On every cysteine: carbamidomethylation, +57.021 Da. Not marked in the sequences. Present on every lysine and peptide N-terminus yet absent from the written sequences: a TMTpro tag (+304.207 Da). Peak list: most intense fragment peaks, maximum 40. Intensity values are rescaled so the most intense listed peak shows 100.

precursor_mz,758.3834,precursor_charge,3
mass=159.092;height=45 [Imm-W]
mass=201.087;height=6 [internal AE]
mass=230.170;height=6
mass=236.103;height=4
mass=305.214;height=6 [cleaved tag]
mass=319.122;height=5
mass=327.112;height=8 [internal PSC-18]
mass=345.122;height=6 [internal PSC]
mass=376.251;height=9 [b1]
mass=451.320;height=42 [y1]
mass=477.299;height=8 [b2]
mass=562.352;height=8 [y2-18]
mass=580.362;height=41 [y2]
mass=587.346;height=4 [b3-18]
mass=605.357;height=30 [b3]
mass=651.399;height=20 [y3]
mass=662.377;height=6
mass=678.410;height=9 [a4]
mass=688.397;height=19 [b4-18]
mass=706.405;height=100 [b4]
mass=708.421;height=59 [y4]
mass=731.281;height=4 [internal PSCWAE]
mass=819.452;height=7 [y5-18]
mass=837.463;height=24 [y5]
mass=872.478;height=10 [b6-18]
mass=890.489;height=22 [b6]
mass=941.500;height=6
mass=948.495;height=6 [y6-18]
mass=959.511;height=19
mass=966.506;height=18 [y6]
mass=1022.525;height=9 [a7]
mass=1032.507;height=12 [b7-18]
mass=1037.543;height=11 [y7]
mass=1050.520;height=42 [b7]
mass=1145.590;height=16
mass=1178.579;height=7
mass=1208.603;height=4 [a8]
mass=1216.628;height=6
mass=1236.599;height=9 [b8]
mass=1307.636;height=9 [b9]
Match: ATQTPSCWAEEGAEK - 99%
Mass error: -0.3 ppm
Bond coverage: 13 of 14
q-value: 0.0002
Protein: Glucocorticoid-induced transcript 1 protein (Glcci1, A0A0G2JU60)
Taxon: Rattus norvegicus

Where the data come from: The sample was obtained from Rattus norvegicus. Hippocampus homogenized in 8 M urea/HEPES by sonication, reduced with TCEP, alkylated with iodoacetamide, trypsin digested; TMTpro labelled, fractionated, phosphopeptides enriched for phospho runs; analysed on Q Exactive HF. Sample conditions: material: hippocampus; time: young adult (8 weeks old at start); tmt mix: ethanol gavage and water gavage rats; fraction: 17. Protease: trypsin. The instrument was Q Exactive HF.